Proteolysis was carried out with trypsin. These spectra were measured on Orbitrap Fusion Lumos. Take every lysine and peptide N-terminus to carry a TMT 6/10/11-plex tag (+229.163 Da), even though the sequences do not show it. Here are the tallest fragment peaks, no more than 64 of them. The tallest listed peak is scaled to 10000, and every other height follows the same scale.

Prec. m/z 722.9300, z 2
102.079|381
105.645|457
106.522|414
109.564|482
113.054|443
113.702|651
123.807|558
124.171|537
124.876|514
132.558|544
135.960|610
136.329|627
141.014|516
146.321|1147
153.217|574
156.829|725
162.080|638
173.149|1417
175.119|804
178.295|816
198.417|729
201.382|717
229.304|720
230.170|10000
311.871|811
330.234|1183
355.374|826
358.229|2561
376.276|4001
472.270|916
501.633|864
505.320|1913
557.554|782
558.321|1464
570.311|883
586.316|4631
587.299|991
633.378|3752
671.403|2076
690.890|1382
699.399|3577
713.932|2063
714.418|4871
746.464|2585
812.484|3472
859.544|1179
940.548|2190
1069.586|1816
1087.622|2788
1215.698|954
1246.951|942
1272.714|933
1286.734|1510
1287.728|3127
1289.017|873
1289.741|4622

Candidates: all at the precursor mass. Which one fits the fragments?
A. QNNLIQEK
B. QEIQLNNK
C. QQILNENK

Option A.

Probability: 0.99
Ion assignments:
- y1, 376.276
- y2, 505.320
- y3, 633.378
- y4, 746.464
- y5, 859.544
- b1, 358.229
- b2, 472.270
- b3, 586.316
- b4, 699.399
- b5, 812.484
- b6, 940.548
- b7, 1069.586
- a1, 330.234
- a3, 558.321
- a4, 671.403
- p-H2O^2, 713.932
- p-NH3^2, 714.418
- whole tag, 230.170